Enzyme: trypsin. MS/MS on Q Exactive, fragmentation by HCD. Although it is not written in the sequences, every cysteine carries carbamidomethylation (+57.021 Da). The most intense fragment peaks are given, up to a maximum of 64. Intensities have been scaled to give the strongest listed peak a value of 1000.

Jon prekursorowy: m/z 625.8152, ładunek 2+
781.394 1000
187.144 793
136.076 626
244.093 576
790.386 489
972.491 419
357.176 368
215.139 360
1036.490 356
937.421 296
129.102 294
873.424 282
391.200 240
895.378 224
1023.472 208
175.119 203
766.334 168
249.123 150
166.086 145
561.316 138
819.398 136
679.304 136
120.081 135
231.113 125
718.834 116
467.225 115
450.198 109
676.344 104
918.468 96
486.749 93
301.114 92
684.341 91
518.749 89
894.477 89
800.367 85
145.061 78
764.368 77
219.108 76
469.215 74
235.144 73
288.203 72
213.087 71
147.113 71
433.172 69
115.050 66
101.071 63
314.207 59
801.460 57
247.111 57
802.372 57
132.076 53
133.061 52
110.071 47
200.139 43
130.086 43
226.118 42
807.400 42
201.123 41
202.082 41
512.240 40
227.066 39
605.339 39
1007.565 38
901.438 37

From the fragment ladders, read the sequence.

Precursor m/z 625.8152, charge 2+, neutral mass 1249.616 Da.

y fragments, read from the C-terminus, starting with one water and one proton (19.018):
y1 175.119: +156.101 = R
y2 288.203: +113.084 = L/I
y4 561.316: +273.113 = a gap, perhaps C(+57.02) + L/I, or S + W
y5 676.344: +115.028 = D
y6 790.386: +114.042 = N
y7 937.421: +147.035 = M(+15.99)
y8 1036.490: +99.069 = V
From the final y ion to the full peptide (MH+): 214.13 = a gap, perhaps L/I + T

Take a proton (1.007) as the start and read the b series from the N-terminus:
b2 215.139: +214.132 = a gap, perhaps L/I + T
b3 314.207: +99.068 = V

Putting the steps together: <gap 214.132>VM[Oxidation]ND<gap 273.113>LR. This is not a full sequence. L stands for leucine or isoleucine, which have the same mass.

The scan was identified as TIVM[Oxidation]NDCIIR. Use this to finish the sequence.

214.132 = TI (calculated 214.132)
273.113 = C[Carbamidomethyl]I (calculated 273.115)
The whole peptide comes to 1249.616 Da, against 1249.616 measured.

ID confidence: 0.99
Peak annotations: 175.119 is y1; 187.144 is a2; 215.139 is b2; 288.203 is y2; 314.207 is b3; 469.215 is y7^2; 486.749 is y8-CH4SO^2; 518.749 is y8^2; 561.316 is y4; 676.344 is y5; 790.386 is y6; 873.424 is y7-CH4SO; 937.421 is y7; 972.491 is y8-CH4SO; 1036.490 is y8
Probably mixed in: DQLLPPSPNNR, 2+, precursor 625.83. Ions: 244.093 is b2; 357.176 is b3; 684.341 is y6; 781.394 is y7; 894.477 is y8; 1007.565 is y9